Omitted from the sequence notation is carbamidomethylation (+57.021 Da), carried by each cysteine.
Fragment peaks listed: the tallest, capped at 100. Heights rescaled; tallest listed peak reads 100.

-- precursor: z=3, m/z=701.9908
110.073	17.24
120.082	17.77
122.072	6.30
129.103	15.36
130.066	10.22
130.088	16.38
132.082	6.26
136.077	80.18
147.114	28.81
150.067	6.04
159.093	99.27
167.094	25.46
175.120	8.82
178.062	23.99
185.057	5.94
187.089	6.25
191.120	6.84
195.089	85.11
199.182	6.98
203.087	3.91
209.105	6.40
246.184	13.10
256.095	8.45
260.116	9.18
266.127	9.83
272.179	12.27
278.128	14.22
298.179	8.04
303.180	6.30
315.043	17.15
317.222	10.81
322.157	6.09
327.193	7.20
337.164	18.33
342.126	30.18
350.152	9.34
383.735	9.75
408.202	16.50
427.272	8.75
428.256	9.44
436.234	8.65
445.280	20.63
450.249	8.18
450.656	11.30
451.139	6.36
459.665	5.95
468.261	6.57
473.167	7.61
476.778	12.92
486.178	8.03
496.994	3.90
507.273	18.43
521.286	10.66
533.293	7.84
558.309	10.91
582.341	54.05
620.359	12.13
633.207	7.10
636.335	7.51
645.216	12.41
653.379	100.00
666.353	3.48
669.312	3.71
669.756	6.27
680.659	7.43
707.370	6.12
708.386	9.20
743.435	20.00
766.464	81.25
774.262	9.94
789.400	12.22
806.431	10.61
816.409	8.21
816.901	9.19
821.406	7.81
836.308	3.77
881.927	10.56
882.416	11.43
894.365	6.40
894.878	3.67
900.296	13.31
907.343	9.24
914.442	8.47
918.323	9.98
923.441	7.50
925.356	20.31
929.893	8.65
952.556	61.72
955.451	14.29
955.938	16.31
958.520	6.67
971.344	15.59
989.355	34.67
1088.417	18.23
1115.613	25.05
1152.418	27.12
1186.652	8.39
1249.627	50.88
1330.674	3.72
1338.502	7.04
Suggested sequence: GHM[Oxidation]MGDEGSAYWIAHQAVK [confident, 98%]
Mods: oxidation on M3; Matched intensity: 67%; Bond coverage: 15 of 18; Protein match: N-acetyl-D-glucosamine kinase (NAGK, Q9UJ70); Organism: Homo sapiens; Neutral mass: 2102.951 Da
Annotated peaks: y6 at 653.38 | W immonium at 159.09 | b2 at 195.09 | y7 at 766.46 | Y immonium at 136.08 | y5 at 582.34 | b10 at 989.36 | b3 at 342.13 | y1 at 147.11 | b11 at 1152.42 | a2 at 167.09 | y9 at 1115.61 | y4 at 445.28 | b10-CH4SO at 925.36 | internal AHQ at 337.16 | b11-CH4SO at 1088.42 | H immonium at 110.07 | internal AHQA at 408.20 | y1-NH3 at 130.09 | b10-H2O at 971.34 | y1-H2O at 129.10 | b3-CH4SO at 278.13 | y2 at 246.18 | y8++ at 476.78 | b6 at 645.22 | b9-H2O++ at 450.66 | y9++ at 558.31 | y3 at 317.22 | y16++ at 881.93 | b9 at 918.32 | b7 at 774.26 | internal HQ at 266.13 | y7++ at 383.74 | y4-NH3 at 428.26 | internal YW at 350.15 | y4-H2O at 427.27 | internal HQAV at 436.23 | b17++ at 929.89 | y10 at 1186.65 | y15++ at 816.41 | internal IAHQ at 450.25 | b10-H2O++ at 486.18 | b4 at 473.17 | prec-CH4SO+++ at 680.66 | y6++ at 327.19 | b12 at 1338.50 | y8-NH3++ at 468.26 | internal AH at 209.11 | internal M[Oxidation]MGD at 451.14 | b12++ at 669.76 | internal YW-CO at 322.16 | b9++ at 459.67

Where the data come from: Sample organism: Homo sapiens. These are HCD spectra.